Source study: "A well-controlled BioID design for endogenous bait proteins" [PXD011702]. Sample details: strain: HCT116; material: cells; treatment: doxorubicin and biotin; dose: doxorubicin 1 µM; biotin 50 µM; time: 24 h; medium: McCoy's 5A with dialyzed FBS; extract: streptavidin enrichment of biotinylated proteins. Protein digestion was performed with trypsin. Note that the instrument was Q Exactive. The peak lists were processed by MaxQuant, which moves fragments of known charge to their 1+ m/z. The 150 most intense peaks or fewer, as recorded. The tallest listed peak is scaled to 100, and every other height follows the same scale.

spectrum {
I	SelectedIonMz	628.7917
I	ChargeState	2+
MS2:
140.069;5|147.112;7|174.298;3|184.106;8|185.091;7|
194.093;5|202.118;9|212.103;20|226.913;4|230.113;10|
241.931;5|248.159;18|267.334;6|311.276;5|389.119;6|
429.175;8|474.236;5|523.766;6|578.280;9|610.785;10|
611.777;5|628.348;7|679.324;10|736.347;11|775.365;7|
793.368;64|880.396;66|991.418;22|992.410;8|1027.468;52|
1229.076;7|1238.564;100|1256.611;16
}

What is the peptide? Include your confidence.
  QTFSGGTSQDTK	near certain

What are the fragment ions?
147.11 y1+, 248.16 y2+, 578.28 y5+, 679.32 y6+, 736.35 y7+, 793.37 y8+, 880.40 y9+, 1027.47 y10+, 230.11 b2+, 212.10 b2-H2O+, 991.42 b10-H2O+, 202.12 a2+

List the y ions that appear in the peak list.
y1, y2, y5, y6, y7, y8, y9 and y10.